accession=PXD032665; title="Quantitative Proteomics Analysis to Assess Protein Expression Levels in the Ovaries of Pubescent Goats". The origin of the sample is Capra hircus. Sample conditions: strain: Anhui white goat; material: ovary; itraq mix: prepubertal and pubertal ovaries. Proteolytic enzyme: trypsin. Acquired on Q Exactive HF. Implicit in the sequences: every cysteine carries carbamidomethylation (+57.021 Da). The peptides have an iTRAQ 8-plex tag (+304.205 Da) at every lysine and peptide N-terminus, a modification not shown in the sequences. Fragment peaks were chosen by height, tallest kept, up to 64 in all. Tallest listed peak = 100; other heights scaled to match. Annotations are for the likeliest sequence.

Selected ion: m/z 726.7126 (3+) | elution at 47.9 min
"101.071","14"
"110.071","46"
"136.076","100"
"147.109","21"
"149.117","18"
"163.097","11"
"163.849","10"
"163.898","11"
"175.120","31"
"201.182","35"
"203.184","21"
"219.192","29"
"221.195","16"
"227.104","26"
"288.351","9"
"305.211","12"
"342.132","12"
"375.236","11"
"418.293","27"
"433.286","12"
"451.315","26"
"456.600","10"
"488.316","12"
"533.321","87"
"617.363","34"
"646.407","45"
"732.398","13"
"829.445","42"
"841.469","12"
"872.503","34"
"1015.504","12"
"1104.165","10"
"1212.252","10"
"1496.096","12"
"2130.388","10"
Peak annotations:
175.120  y1
375.236  y3
488.316  y4
617.363  y5
732.398  y6
829.445  y7
1015.504  y9
418.293  b1
533.321  b2
646.407  b3
872.503  b5
227.104  internal PE
342.132  internal EPD
101.071  immonium Q
136.076  immonium Y
305.211  whole tag
Best hit: IDLPEYQGEPDEISIR
Certainty: 99%
Mods: only the fixed ones
Monoisotopic mass: 2177.1159 Da
Matched intensity: 61%
Bonds covered: 11 of 15
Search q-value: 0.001
Protein: Inosine triphosphate pyrophosphatase (ITPA, A0A8C2NZB4)
Protein positions: 40-55
Protein's organism: Capra hircus
Neutral mass: 2177.116 Da